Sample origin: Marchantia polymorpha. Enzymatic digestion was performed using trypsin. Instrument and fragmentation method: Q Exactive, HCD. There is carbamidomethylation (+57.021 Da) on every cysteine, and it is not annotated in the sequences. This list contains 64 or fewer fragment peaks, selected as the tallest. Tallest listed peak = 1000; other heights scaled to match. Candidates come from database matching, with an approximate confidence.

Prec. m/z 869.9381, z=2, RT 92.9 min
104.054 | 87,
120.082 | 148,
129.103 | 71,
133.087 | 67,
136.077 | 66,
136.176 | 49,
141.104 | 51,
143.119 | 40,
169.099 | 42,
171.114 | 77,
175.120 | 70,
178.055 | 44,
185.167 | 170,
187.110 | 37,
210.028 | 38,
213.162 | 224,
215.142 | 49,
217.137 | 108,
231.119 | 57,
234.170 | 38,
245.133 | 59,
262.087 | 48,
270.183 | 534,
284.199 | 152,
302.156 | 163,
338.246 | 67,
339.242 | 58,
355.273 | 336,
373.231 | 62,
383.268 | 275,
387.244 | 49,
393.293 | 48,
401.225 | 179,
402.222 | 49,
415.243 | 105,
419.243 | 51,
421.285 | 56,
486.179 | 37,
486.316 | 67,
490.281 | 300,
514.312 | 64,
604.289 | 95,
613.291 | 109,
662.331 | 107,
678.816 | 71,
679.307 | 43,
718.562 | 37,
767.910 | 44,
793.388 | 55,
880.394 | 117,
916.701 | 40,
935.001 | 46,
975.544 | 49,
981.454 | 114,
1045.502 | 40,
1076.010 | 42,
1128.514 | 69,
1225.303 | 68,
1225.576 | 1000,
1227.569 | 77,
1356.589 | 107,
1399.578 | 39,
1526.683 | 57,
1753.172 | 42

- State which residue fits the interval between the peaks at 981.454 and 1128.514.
  The distance between the peaks is 147.060, which fits the residue mass of phenylalanine (F), 147.068.

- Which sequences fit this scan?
  VLGLMPFTSMGDAPFR 0.99

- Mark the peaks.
  104.05 = Imm-M, 120.08 = Imm-F, 141.10 = internal AP-28, 143.12 = internal LG-28, 169.10 = internal AP, 171.11 = internal LG, 175.12 = y1, 185.17 = a2, 213.16 = b2, 217.14 = internal LM-28, 245.13 = internal LM, 270.18 = b3, 284.20 = internal LGL, 302.16 = internal GLM, 355.27 = a4, 383.27 = b4, 415.24 = internal LGLM, 419.24 = y3, 486.32 = a5, 490.28 = y4, 514.31 = b5, 604.29 = y11-18(2+), 613.29 = y11(2+), 662.33 = y6, 678.82 = y12(2+), 981.45 = y9, 1128.51 = y10, 1225.58 = y11